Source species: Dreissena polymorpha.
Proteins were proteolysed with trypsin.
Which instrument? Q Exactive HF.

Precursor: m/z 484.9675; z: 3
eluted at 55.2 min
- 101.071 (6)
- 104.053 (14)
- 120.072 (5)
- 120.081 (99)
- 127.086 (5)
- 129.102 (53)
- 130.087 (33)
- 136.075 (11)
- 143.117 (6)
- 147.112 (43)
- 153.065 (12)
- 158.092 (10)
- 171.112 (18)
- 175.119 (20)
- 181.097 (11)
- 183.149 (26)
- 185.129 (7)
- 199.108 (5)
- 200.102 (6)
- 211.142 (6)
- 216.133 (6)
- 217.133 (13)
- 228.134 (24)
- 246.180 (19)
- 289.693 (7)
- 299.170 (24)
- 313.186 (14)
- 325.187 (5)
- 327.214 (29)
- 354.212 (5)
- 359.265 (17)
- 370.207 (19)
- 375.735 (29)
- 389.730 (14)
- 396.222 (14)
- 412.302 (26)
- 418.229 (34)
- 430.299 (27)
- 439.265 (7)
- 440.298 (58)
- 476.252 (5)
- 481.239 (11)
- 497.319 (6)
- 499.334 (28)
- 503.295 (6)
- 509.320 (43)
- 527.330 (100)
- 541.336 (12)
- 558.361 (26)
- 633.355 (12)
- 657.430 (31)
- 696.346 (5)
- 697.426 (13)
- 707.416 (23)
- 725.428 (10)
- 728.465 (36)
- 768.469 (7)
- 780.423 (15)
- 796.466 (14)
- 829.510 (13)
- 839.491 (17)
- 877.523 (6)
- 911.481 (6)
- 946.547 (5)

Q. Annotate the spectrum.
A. 101.071 -> imm. Q; 120.081 -> b(2)-17^2; 129.102 -> y(1)-18; 130.087 -> y(1)-17; 143.117 -> VA-28 internal; 147.112 -> y(1); 171.112 -> VA internal; 181.097 -> PT-18 internal; 185.129 -> AI internal; 199.108 -> PT internal; 200.102 -> QA internal; 228.134 -> VQ internal; 246.180 -> y(2); 299.170 -> AVQ internal; 313.186 -> QAL internal; 327.214 -> b(3); 354.212 -> b(7)-18^2; 359.265 -> y(3); 370.207 -> AVQA internal; 389.730 -> b(8)-18^2; 412.302 -> a(4); 430.299 -> y(4); 439.265 -> b(9)-18^2; 440.298 -> b(4); 499.334 -> a(5); 503.295 -> b(10)-18^2; 509.320 -> b(5)-18; 527.330 -> b(5); 541.336 -> y(5)-17; 558.361 -> y(5); 657.430 -> y(6); 707.416 -> b(7)-18; 725.428 -> b(7); 728.465 -> y(7); 768.469 -> a(8); 796.466 -> b(8); 829.510 -> y(8); 877.523 -> b(9)-18

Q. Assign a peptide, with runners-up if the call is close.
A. RVAISPTAVQALVK
Confidence: confident

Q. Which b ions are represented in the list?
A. b3, b4, b5, b7 and b8.

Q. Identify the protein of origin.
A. proton-translocating NAD(P)(+) transhydrogenase (DPMN_021025, A0A9D4NLI1), residues 69 to 82.